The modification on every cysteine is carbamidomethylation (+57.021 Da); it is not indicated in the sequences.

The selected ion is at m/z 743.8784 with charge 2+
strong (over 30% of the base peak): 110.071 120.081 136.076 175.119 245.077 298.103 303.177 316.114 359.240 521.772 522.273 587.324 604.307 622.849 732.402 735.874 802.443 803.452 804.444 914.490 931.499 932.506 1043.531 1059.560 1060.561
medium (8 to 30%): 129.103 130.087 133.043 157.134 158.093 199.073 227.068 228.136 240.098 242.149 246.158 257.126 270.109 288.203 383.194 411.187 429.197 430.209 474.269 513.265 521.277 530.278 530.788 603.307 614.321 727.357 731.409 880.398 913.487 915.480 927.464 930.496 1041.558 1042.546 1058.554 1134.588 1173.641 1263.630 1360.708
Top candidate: EDALQQAKEDLAR
Chance of being right: 0.99
Mods: none
Calculated mass: 1485.7423 Da
Precursor mass error: -0.1 ppm
Intensity explained: 29%
Backbone bonds with an ion: 11 of 12
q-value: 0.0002
From protein: Keratin, type II cytoskeletal 1 (KRT1, P04264)
Protein positions: 448-460
Precursor neutral mass: 1485.742 Da
Labelled peaks: 158.093 (y1-NH3); 175.119 (y1); 227.068 (b2-H2O); 245.077 (b2); 246.158 (y2); 298.103 (b3-H2O); 316.114 (b3); 359.240 (y3); 411.187 (b4-H2O); 429.197 (b4); 474.269 (y4); 521.277 (y9-NH3(2+)); 603.307 (y5); 731.409 (y6); 802.443 (y7); 913.487 (y8-NH3); 930.496 (y8); 1058.554 (y9)

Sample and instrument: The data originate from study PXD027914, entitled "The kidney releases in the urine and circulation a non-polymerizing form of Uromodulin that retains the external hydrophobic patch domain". The sample derives from Homo sapiens. Sample details: material: urine; method: Orbitrap Exploris 480, FAIMS 3 compensation voltages, 180 min gradient. Enzymatic digestion was performed using trypsin. Fragmentation was carried out by HCD.